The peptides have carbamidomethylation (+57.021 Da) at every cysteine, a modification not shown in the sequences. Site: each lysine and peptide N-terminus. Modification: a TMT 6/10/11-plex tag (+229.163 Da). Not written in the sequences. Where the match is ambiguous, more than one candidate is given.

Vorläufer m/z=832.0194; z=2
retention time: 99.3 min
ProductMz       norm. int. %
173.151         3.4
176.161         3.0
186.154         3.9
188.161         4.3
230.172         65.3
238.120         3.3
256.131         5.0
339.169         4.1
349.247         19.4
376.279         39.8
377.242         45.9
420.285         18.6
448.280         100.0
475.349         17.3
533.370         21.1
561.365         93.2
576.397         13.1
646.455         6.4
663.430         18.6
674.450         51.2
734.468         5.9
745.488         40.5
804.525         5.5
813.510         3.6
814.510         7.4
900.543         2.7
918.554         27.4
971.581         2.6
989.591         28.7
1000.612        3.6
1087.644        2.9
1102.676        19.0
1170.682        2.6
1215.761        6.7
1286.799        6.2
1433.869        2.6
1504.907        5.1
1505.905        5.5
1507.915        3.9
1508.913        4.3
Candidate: FAIIASPASTVK 0.99
Calculated monoisotopic mass: 1662.0122 Da
Error: +7.2 ppm
Explained intensity: 94%
Source protein: NMT1/THI5 like domain protein (Dhaf_2659, B8FW73)
Species: Desulfitobacterium hafniense
Stretches of unproven order: S6-P7
Assigned peaks: 230.172: tag ion, 238.120: internal ASP-18, 256.131: internal ASP, 349.247: a1, 376.279: y1, 377.242: b1, 420.285: a2, 448.280: b2, 475.349: y2, 533.370: a3, 561.365: b3, 576.397: y3, 646.455: a4, 663.430: y4, 674.450: b4, 734.468: y5, 745.488: b5, 813.510: y6-18, 814.510: b6-18, 900.543: y7-18, 918.554: y7, 971.581: y8-18, 989.591: y8, 1000.612: b8, 1087.644: b9, 1102.676: y9, 1170.682: b10-18, 1215.761: y10, 1286.799: y11

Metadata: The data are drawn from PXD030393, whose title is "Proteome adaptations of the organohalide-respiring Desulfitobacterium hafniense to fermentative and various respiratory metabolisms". Organism(s): Desulfitobacterium hafniense DCB-2. Sample details: strain: DCB-2; material: cells; extract: OFF-Gel peptide fraction; fraction: 12. The digest was prepared with trypsin. Mass spectrometer Orbitrap Fusion Lumos, fragmentation HCD.